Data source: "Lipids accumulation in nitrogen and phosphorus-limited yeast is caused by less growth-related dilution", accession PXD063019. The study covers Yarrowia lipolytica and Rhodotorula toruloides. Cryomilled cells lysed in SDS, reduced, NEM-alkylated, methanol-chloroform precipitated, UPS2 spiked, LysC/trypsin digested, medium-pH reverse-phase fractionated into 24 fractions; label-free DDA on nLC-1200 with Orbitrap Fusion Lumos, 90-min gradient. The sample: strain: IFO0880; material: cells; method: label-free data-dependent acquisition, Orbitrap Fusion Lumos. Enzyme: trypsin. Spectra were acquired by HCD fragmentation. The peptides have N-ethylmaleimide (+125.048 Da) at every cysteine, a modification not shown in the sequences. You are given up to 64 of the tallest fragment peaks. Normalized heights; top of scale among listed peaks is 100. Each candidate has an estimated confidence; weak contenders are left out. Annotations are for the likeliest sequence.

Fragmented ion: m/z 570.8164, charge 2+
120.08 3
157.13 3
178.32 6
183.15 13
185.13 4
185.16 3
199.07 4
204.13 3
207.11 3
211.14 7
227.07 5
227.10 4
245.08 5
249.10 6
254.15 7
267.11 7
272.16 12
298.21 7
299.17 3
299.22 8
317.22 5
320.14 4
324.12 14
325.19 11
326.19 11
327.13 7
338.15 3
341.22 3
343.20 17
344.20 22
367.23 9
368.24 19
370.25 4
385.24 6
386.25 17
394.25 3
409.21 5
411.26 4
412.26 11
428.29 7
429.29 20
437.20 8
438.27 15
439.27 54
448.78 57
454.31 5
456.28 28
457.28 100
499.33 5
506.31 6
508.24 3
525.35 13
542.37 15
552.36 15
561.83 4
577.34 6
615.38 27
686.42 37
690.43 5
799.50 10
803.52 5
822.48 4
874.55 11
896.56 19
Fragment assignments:
m/z 204.13: y2 +GK
m/z 317.22: y3 +L
m/z 615.38: y6 +GLQ
m/z 686.42: y7 +A
m/z 799.50: y8 +L
m/z 896.56: y9 +P
m/z 448.78: y9^2+
m/z 245.08: b2 +ED
m/z 227.07: b2-18
m/z 324.12: b3-18
m/z 437.20: b4-18
m/z 508.24: b5-18
Proposed sequence: EDPLAGLQLGK (prob. 99%)
PTMs: none; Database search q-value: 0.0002; Order not shown by the fragments: E1-D2, G6-Q8, G10-K11